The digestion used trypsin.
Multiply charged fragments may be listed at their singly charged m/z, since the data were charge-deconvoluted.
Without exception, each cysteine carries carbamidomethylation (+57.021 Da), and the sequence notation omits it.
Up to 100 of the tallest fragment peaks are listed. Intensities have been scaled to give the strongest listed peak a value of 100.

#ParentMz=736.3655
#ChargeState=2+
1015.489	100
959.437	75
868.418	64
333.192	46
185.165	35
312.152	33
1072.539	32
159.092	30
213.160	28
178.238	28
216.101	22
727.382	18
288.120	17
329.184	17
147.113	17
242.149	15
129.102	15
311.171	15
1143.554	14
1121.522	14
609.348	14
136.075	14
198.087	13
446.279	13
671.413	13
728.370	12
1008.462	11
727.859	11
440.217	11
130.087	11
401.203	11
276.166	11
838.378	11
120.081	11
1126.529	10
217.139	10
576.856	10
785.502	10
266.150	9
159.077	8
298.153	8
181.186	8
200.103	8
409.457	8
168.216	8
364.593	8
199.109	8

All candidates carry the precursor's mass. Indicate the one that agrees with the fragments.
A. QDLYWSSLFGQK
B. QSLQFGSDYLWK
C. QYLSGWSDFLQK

Choose B, QSLQFGSDYLWK.

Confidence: 99%
Annotation: 147.113 is y1; 333.192 is y2; 446.279 is y3; 609.348 is y4; 868.418 is y7; 1015.489 is y8; 1143.554 is y9; 216.101 is b2; 329.184 is b3; 129.102 is y1-H2O; 130.087 is y1-NH3; 1126.529 is y9-NH3; 198.087 is b2-H2O; 311.171 is b3-H2O; 312.152 is b3-NH3; 440.217 is b4-NH3; 1008.462 is b9-H2O; 1121.522 is b10-H2O; 727.859 is parent-NH3^2+; 242.149 is internal LQ; 120.081 is imm F; 136.075 is imm Y; 159.092 is imm W